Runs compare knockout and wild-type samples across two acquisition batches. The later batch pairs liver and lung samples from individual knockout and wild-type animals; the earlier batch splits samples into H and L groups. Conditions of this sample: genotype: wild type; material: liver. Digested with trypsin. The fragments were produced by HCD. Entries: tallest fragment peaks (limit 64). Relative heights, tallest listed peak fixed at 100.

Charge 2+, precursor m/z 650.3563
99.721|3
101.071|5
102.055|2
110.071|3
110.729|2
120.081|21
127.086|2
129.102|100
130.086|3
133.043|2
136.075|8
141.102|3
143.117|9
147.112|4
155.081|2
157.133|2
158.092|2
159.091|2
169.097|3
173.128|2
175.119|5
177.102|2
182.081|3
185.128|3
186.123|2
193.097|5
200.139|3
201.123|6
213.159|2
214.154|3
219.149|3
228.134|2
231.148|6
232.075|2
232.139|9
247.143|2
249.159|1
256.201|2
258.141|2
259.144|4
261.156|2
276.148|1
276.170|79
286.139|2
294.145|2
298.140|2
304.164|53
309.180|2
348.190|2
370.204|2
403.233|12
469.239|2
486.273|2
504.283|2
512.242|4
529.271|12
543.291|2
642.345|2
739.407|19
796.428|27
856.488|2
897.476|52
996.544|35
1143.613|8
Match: [Carbamidomethyl]-VFVTGPLPAEGR
Confidence in the match: good
Other candidates: n/a
Chemical formula: C59H94N16O17; Precursor mass error: -0.2 ppm; Share of listed intensity explained: 83%; Measured neutral mass: 1298.698 Da; Residues the ladder does not order: P6-L7, P8-E10
Fragment matches: 129.102: a1 | 276.170: a2 | 304.164: b2 | 897.476: y9 | 996.544: y10 | 796.428: y8 | 120.081: immonium F | 739.407: y7 | 403.233: b3 | 529.271: y5 | 232.139: y2 | 1143.613: y11 | 201.123: internal VT | 175.119: y1 | 512.242: y5-NH3 | 169.097: internal PA | 219.149: internal FV-CO | 141.102: internal PA-CO | 102.055: immonium E | 504.283: b4 | 543.291: b5-H2O | 155.081: internal GP | 348.190: internal FVT | 158.092: y1-NH3 | 298.140: internal PAE | 127.086: internal GP-CO | 486.273: b4-H2O | 173.128: internal VT-CO | 247.143: internal FV | 370.204: y7^2